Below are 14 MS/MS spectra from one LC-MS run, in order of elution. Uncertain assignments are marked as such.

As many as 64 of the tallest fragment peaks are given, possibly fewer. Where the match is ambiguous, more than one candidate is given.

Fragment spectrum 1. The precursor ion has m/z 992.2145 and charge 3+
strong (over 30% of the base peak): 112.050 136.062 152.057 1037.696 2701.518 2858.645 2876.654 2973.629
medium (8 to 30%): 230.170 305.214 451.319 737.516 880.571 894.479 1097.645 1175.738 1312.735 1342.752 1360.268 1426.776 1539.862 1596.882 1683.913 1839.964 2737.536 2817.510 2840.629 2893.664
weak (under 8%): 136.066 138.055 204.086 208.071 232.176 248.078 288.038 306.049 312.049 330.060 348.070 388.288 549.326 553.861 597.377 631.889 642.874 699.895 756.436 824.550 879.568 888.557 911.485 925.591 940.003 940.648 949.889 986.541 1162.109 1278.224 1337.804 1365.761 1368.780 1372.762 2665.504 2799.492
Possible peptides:
  (tmtpro)-K(tmtpro)STGDSQNLGSSS(ph)PGK(tmtpro)K(tmtpro): 0.98
Modified residues: a TMTpro tag on the N-terminus, a TMTpro tag on K1, phosphorylation on S13, a TMTpro tag on K16 and a TMTpro tag on K17
Formula: C99[13C]28H217N26[15N]8O43P
Neutral mass: 2973.622 Da
Order not shown by the fragments: G4-D5, S6-Q7, S12-S13, G15-K16
Peaks accounted for: 305.214 is whole tag; 451.319 is y(1); 549.326 is b(5)++; 553.861 is y(5)-H3PO4++; 597.377 is y(6)-H3PO4++; 737.516 is b(1); 824.550 is b(2); 925.591 is b(3); 940.648 is y(3); 986.541 is prec-NH3+++; 1037.696 is y(4); 1097.645 is b(5); 1312.735 is b(7); 1337.804 is y(8)-H3PO4; 1426.776 is b(8); 1539.862 is b(9); 1596.882 is b(10); 1683.913 is b(11); 1839.964 is b(13)-H3PO4

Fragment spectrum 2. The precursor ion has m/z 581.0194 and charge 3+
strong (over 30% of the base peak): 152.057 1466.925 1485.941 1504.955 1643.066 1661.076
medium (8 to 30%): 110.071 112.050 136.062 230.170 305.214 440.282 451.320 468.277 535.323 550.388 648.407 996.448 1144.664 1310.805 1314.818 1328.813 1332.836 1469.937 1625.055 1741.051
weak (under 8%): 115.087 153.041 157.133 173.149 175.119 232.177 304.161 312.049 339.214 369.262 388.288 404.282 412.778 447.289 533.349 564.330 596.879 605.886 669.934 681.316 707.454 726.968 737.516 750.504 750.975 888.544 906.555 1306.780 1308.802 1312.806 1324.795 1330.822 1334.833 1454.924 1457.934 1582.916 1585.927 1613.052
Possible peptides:
  (tmtpro)-K(tmtpro)SS(ph)TVVK(tmtpro): 0.85
Modified residues: a TMTpro tag on the N-terminus, a TMTpro tag on K1, phosphorylation on S3 and a TMTpro tag on K7
Formula: C56[13C]21H137N12[15N]6O23P
Neutral mass: 1740.036 Da
Order not shown by the fragments: T4-V5
Peaks accounted for: 305.214 is whole tag; 369.262 is b(1)++; 412.778 is b(2)++; 447.289 is b(3)-H3PO4++; 451.320 is y(1); 550.388 is y(2); 596.879 is b(6)-H3PO4++; 737.516 is b(1); 750.504 is y(4); 906.555 is y(6)-H3PO4; 1741.051 is prec

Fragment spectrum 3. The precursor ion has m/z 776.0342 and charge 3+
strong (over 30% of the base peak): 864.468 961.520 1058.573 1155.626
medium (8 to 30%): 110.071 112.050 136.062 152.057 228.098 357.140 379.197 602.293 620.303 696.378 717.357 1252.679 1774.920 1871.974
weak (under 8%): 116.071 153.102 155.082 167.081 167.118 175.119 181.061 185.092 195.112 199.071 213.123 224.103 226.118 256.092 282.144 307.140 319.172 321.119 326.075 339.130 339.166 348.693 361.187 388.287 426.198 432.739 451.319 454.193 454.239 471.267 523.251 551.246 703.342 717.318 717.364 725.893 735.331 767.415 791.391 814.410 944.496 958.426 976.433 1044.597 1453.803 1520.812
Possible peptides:
  (ac)-S(ph)SGTPPPSPSGPPPPPAPQPQAR: 0.45
  (ac)-SSGT(ph)PPPSPSGPPPPPAPQPQAR: 0.35
  (ac)-SS(ph)GTPPPSPSGPPPPPAPQPQAR: 0.15
Too few site-determining ions to place the modification firmly.
Neutral mass: 2325.081 Da
Peaks accounted for for the first candidate: 155.082 is internal-GP; 167.081 is internal-PS-H2O; 167.118 is internal-PP-CO; 175.119 is y(1); 185.092 is internal-PS; 195.112 is internal-PP; 199.071 is b(2)-H3PO4; 226.118 is internal-PQ; 256.092 is b(3)-H3PO4; 282.144 is internal-PPS; 326.075 is a(3); 339.166 is internal-PSGP; 348.693 is y(6)++; 357.140 is b(4)-H3PO4; 379.197 is internal-PPPS; 426.198 is internal-PSPSG; 432.739 is y(8)++; 454.193 is b(5)-H3PO4; 454.239 is y(4)-NH3; 471.267 is y(4); 523.251 is internal-PPSPSG; 551.246 is b(6)-H3PO4; 696.378 is y(6); 735.331 is b(8)-H3PO4; 767.415 is y(7); 864.468 is y(8); 944.496 is y(9)-NH3; 961.520 is y(9); 976.433 is b(11)-H3PO4; 1058.573 is y(10); 1155.626 is y(11); 1252.679 is y(12); 1774.920 is y(18); 1871.974 is y(19)

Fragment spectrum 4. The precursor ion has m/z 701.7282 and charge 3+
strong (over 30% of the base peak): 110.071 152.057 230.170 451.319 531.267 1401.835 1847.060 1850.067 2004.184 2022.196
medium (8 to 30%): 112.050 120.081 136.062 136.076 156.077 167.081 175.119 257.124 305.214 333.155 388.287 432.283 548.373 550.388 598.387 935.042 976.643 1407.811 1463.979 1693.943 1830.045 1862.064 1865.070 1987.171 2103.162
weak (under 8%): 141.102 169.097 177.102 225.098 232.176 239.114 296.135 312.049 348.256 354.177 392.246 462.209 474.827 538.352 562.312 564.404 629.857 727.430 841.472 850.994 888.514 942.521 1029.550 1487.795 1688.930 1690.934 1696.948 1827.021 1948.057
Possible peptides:
  (tmtpro)-K(tmtpro)GS(ph)LSTNEFK(tmtpro): 0.90
Modified residues: a TMTpro tag on the N-terminus, a TMTpro tag on K1, phosphorylation on S3 and a TMTpro tag on K10
Formula: C72[13C]21H155N16[15N]6O29P
Neutral mass: 2102.163 Da
Order not shown by the fragments: K1-L4
Peaks accounted for: 120.081 is imm(F); 305.214 is whole tag; 432.283 is b(3)-H3PO4++; 451.319 is y(1); 598.387 is y(2); 727.430 is y(3); 841.472 is y(4); 942.521 is y(5); 976.643 is b(4)-H3PO4; 1029.550 is y(6); 1407.811 is b(8)-H3PO4; 2103.162 is prec

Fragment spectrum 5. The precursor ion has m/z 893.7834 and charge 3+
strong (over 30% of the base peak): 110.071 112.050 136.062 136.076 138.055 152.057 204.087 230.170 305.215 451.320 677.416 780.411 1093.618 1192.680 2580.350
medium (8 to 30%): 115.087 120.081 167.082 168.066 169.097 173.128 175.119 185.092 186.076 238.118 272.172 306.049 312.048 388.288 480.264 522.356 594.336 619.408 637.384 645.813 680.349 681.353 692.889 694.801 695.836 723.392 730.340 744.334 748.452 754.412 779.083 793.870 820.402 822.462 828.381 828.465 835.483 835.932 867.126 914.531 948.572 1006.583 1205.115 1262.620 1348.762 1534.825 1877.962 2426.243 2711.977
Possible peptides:
  (tmtpro)-RNS(ph)TVDC(cam)NGVVSLIGPGSHIGR: 0.65
  (tmtpro)-RNST(ph)VDC(cam)NGVVSLIGPGSHIGR: 0.25
Too few site-determining ions to place the modification firmly.
Neutral mass: 2678.328 Da
Peaks accounted for for the first candidate: 110.071 is imm(H); 175.119 is y(1); 305.215 is whole tag; 480.264 is b(6)-H3PO4++; 645.813 is b(9)-H3PO4++; 694.801 is b(9)++; 723.392 is y(7); 744.334 is b(10)++; 780.411 is y(8); 793.870 is b(11)++; 828.381 is b(12)-H2O++; 1006.583 is y(10); 1093.618 is y(11); 1192.680 is y(12); 1348.762 is y(14)

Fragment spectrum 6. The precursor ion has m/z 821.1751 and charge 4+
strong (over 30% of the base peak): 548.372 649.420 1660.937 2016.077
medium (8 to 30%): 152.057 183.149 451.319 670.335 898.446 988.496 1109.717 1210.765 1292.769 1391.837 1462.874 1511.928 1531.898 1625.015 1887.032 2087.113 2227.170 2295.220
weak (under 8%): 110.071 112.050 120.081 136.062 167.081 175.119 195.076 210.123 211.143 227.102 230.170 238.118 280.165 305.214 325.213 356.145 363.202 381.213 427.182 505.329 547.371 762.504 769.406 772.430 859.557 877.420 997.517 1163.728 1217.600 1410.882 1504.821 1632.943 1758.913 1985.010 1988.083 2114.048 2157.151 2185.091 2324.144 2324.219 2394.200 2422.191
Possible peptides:
  (tmtpro)-SLPK(tmtpro)EEVAS(ph)EPEEAAS(ph)PITPK(tmtpro): 0.99
Modified residues: a TMTpro tag on the N-terminus, a TMTpro tag on K4, phosphorylation on S9, phosphorylation on S16 and a TMTpro tag on K21
Formula: C120[13C]21H234N26[15N]6O51P2
Neutral mass: 3280.671 Da
Order not shown by the fragments: S1-L2, P3-E5, S9-E10, P11-E12, A15-S16
Peaks accounted for: 183.149 is internal-LP-CO; 211.143 is internal-LP; 227.102 is internal-EP; 305.214 is whole tag; 325.213 is y(3)++; 356.145 is internal-EPE; 427.182 is internal-PEEA; 451.319 is y(1); 505.329 is b(2); 548.372 is y(2); 649.420 is y(3); 762.504 is y(4); 859.557 is y(5); 1163.728 is b(5); 1292.769 is b(6); 1391.837 is b(7); 1462.874 is b(8); 1531.898 is b(9)-H3PO4; 1660.937 is b(10)-H3PO4; 1758.913 is b(10); 1887.032 is b(12)-H3PO4; 1985.010 is b(12); 2016.077 is b(13)-H3PO4; 2087.113 is b(14)-H3PO4; 2114.048 is b(13); 2185.091 is b(14); 2422.191 is b(17)-H3PO4

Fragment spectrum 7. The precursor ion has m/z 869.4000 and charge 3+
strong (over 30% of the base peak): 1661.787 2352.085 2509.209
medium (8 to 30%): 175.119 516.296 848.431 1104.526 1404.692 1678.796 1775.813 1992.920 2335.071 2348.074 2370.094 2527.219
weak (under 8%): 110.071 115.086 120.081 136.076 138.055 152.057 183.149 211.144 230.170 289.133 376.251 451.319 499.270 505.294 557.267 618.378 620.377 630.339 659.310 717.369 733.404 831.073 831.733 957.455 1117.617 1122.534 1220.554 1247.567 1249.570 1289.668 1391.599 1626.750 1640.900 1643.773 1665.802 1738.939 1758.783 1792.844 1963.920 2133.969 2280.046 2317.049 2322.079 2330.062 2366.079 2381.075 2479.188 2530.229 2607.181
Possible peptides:
  (tmtpro)-AELDDLRGDDFNGS(ph)SNPLMR: 0.95
Modified residues: a TMTpro tag on the N-terminus and phosphorylation on S14
Formula: C99[13C]7H170N29[15N]2O41PS
Neutral mass: 2605.178 Da
Order not shown by the fragments: L6-R7, G8-D9, F11-N12, G13-S14, P17-M19
Peaks accounted for: 120.081 is imm(F); 175.119 is y(1); 289.133 is y(2)-NH3; 376.251 is b(1); 499.270 is y(4)-NH3; 505.294 is b(2); 516.296 is y(4); 618.378 is b(3); 630.339 is y(5); 717.369 is y(6); 733.404 is b(4); 848.431 is b(5); 957.455 is y(9)-H3PO4; 1104.526 is y(10)-H3PO4; 1117.617 is b(7); 1289.668 is b(9); 1391.599 is y(13)-H3PO4; 1404.692 is b(10); 1665.802 is b(12); 1775.813 is y(16)-H3PO4; 1992.920 is b(16)-H3PO4

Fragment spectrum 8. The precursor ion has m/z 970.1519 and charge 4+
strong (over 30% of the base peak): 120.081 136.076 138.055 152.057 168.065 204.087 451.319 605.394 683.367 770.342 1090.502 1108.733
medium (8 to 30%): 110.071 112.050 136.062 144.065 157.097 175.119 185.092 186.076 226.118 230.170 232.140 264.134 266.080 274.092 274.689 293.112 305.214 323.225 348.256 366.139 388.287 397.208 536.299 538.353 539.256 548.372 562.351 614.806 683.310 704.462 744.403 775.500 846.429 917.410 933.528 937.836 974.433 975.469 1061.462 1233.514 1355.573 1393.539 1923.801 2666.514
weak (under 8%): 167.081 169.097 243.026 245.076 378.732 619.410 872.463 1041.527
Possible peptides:
  (tmtpro)-SSGFYEDPSSTGGPDS(ph)PPSTFC(cam)GDSGFSGSGSYGR: 0.40
  (tmtpro)-SSGFYEDPS(ph)STGGPDSPPSTFC(cam)GDSGFSGSGSYGR: 0.15
  (tmtpro)-SSGFYEDPSS(ph)TGGPDSPPSTFC(cam)GDSGFSGSGSYGR: 0.15
  (tmtpro)-SSGFYEDPSSTGGPDSPPS(ph)TFC(cam)GDSGFSGSGSYGR: 0.05
Too few site-determining ions to place the modification firmly.
Neutral mass: 3876.578 Da
Peaks accounted for for the first candidate: 120.081 is imm(F); 136.076 is imm(Y); 175.119 is y(1); 232.140 is y(2); 305.214 is whole tag; 536.299 is b(3); 539.256 is y(5); 683.310 is y(7); 683.367 is b(4); 770.342 is y(8); 846.429 is b(5); 917.410 is y(9); 974.433 is y(10); 975.469 is b(6); 1061.462 is y(11); 1090.502 is b(7); 1233.514 is y(13); 1393.539 is y(14)

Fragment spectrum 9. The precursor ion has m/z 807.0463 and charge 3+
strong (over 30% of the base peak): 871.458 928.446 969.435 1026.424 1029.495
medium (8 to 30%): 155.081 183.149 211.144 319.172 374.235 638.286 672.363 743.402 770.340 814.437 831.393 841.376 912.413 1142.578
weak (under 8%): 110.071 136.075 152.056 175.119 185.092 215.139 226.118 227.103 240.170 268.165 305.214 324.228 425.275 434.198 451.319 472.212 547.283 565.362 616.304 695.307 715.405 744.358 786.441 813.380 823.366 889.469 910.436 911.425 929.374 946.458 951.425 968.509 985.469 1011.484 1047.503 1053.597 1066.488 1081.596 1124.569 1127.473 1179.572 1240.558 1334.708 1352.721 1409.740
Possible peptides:
  (tmtpro)-S(ph)PSGGAAGPLLTPSQS(ph)LDGSR: 0.98
Modified residues: a TMTpro tag on the N-terminus, phosphorylation on S1 and phosphorylation on S16
Formula: C89[13C]7H162N26[15N]2O40P2
Neutral mass: 2418.117 Da
Order not shown by the fragments: P2-G5, S14-S16, G19-S20
Peaks accounted for: 155.081 is internal-GP; 175.119 is y(1); 183.149 is internal-PL-CO; 185.092 is internal-PS; 211.144 is internal-PL; 215.139 is internal-LT; 226.118 is internal-AGP; 268.165 is internal-GPL; 305.214 is whole tag; 319.172 is y(3); 324.228 is internal-PLL; 425.275 is internal-PLLT; 434.198 is y(4); 472.212 is b(1); 547.283 is y(5); 616.304 is y(6)-H3PO4; 638.286 is b(3)-H2O; 672.363 is b(5)-H3PO4; 695.307 is b(4)-H2O; 743.402 is b(6)-H3PO4; 744.358 is y(7)-H3PO4; 770.340 is b(5); 813.380 is a(6); 814.437 is b(7)-H3PO4; 823.366 is b(6)-H2O; 831.393 is y(8)-H3PO4; 841.376 is b(6); 871.458 is b(8)-H3PO4; 912.413 is b(7); 928.446 is y(9)-H3PO4; 929.374 is y(8); 951.425 is b(8)-H2O; 968.509 is b(9)-H3PO4; 969.435 is b(8); 1026.424 is y(9); 1029.495 is y(10)-H3PO4; 1066.488 is b(9); 1081.596 is b(10)-H3PO4; 1127.473 is y(10); 1142.578 is y(11)-H3PO4; 1179.572 is b(10); 1240.558 is y(11); 1352.721 is y(13)-H3PO4; 1409.740 is y(14)-H3PO4

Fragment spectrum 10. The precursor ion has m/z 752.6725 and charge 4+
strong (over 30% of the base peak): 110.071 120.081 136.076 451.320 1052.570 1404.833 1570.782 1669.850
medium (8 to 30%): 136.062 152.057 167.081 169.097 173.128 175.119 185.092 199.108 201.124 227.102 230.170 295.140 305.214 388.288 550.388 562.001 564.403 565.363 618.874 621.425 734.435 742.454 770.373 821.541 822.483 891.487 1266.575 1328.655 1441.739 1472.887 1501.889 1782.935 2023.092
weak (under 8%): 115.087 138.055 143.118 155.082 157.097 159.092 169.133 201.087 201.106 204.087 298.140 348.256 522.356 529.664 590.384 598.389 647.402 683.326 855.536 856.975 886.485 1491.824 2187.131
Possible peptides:
  (tmtpro)-AK(tmtpro)EVAEVS(ph)PLSAANMSIAVK(tmtpro): 0.85
Modified residues: a TMTpro tag on the N-terminus, a TMTpro tag on K2, phosphorylation on S8 and a TMTpro tag on K20
Formula: C111[13C]21H227N26[15N]6O41PS
Neutral mass: 3006.661 Da
Order not shown by the fragments: A1-E6, V7-L10, S11-M15, S16-I17
Peaks accounted for: 305.214 is whole tag; 348.256 is a(1); 451.320 is y(1); 550.388 is y(2); 618.874 is b(6)++; 621.425 is y(3); 821.541 is y(5); 856.975 is b(10)++; 891.487 is b(11)-H2O++; 1404.833 is b(8)-H3PO4; 1501.889 is b(9)-H3PO4; 1782.935 is b(11)-NH3; 2187.131 is b(15)

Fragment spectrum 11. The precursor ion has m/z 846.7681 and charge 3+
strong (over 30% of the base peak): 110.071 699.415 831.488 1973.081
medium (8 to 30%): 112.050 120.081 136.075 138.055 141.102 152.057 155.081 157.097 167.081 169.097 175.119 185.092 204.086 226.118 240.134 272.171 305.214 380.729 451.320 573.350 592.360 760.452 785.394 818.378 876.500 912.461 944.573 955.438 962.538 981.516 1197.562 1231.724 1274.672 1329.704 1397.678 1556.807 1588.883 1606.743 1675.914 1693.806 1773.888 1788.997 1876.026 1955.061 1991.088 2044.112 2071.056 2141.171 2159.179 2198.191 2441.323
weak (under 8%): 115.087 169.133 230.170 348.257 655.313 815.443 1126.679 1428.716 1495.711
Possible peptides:
  (tmtpro)-SLSPAAIVTVELHYEQGS(ph)PR: 0.99
Modified residues: a TMTpro tag on the N-terminus and phosphorylation on S18
Formula: C103[13C]7H178N27[15N]2O37P
Neutral mass: 2537.282 Da
Order not shown by the fragments: S1-S3, P4-A5, V8-S18
Peaks accounted for: 110.071 is imm(H); 136.075 is imm(Y); 175.119 is y(1); 240.134 is internal-PAA; 272.171 is y(2); 305.214 is whole tag; 592.360 is b(3); 655.313 is y(6)-H3PO4; 760.452 is b(5); 818.378 is y(7)-H3PO4; 831.488 is b(6); 944.573 is b(7); 955.438 is y(8)-H3PO4; 1126.679 is b(9)-H2O; 1197.562 is y(10)-H3PO4; 1397.678 is y(12)-H3PO4

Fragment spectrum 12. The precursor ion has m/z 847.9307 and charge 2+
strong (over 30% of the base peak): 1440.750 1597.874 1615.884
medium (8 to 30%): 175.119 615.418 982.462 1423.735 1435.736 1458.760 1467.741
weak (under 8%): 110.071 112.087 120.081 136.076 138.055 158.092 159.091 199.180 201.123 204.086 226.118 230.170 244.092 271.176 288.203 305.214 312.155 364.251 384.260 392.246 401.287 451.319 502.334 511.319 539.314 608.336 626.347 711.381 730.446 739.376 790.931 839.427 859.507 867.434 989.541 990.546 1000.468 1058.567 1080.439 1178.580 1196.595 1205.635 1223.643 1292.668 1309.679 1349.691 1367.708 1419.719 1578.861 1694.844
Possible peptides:
  (tmtpro)-SFS(ph)MQDLTLIR: 0.99
Modified residues: a TMTpro tag on the N-terminus and phosphorylation on S3
Formula: C65[13C]7H121N16[15N]2O24PS
Neutral mass: 1693.847 Da
Order not shown by the fragments: M4-Q5
Peaks accounted for: 112.087 is imm(R-NH3); 120.081 is imm(F); 158.092 is y(1)-NH3; 175.119 is y(1); 271.176 is y(2)-NH3; 288.203 is y(2); 305.214 is whole tag; 364.251 is a(1); 384.260 is y(3)-NH3; 392.246 is b(1); 401.287 is y(3); 502.334 is y(4); 511.319 is a(2); 539.314 is b(2); 608.336 is b(3)-H3PO4; 615.418 is y(5); 730.446 is y(6); 739.376 is b(4)-H3PO4; 867.434 is b(5)-H3PO4; 982.462 is b(6)-H3PO4; 989.541 is y(8); 1058.567 is y(9)-H3PO4; 1080.439 is b(6); 1196.595 is b(8)-H3PO4; 1205.635 is y(10)-H3PO4; 1309.679 is b(9)-H3PO4; 1694.844 is prec

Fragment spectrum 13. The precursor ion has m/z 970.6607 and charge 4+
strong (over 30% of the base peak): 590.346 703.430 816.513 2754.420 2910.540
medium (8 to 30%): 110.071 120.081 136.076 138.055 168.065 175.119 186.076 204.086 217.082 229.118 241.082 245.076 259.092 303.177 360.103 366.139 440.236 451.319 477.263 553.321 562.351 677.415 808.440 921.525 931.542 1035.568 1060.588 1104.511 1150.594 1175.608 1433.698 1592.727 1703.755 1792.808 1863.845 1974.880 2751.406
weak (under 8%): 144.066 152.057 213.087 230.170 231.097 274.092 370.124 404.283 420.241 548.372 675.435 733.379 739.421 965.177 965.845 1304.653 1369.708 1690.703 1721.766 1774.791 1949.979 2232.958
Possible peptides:
  (tmtpro)-DGLLLDEDEEEEEAAES(ph)EEDDNLS(ph)SVLHQR: 0.95
Modified residues: a TMTpro tag on the N-terminus, phosphorylation on S17 and phosphorylation on S24
Formula: C146[13C]7H242N38[15N]2O73P2
Neutral mass: 3878.614 Da
Order not shown by the fragments: E11-S24, S25-V26
Peaks accounted for: 110.071 is imm(H); 175.119 is y(1); 217.082 is internal-DE-CO; 229.118 is internal-LD; 231.097 is internal-EE-CO; 241.082 is internal-EE-H2O; 245.076 is internal-DE; 259.092 is internal-EE; 303.177 is y(2); 360.103 is internal-DED; 420.241 is b(1); 440.236 is y(3); 477.263 is b(2); 553.321 is y(4); 562.351 is a(3); 590.346 is b(3); 675.435 is a(4); 703.430 is b(4); 739.421 is y(6); 808.440 is y(7)-H3PO4; 816.513 is b(5); 921.525 is y(8)-H3PO4; 931.542 is b(6); 1035.568 is y(9)-H3PO4; 1060.588 is b(7); 1150.594 is y(10)-H3PO4; 1175.608 is b(8); 1304.653 is b(9); 1433.698 is b(10); 1690.703 is y(14)-H3PO4

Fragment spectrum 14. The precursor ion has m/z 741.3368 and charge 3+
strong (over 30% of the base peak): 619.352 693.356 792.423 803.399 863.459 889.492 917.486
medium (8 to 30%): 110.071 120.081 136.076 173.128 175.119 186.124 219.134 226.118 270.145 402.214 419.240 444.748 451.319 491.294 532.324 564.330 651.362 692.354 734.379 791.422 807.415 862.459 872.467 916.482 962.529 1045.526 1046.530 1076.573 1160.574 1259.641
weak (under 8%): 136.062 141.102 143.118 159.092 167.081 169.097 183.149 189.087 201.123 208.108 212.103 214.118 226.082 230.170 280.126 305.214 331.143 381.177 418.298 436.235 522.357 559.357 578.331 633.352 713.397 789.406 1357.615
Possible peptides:
  (tmtpro)-SATSSS(ph)PGS(ph)PIHSLETSL: 0.20
  (tmtpro)-SATSSS(ph)PGS(ph)PLHSLETSL: 0.20
  (tmtpro)-SATSS(ph)SPGS(ph)PIHSLETSL: 0.05
Neutral mass: 2220.989 Da
Peaks accounted for for the first candidate: 110.071 is imm(H); 201.123 is y(2)-H2O; 219.134 is y(2); 305.214 is whole tag; 564.330 is b(3); 633.352 is b(4)-H2O; 651.362 is b(4); 807.415 is b(6)-H3PO4

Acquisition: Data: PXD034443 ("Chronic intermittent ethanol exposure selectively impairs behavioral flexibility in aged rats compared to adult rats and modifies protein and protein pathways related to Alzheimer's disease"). Organism: Rattus norvegicus. The sample: material: hippocampus; time: young adult (8 weeks old at start); extract: phosphopeptide enrichment; tmt mix: ethanol gavage and water gavage rats; fraction: 10. Protease: trypsin. These spectra were measured on Q Exactive HF.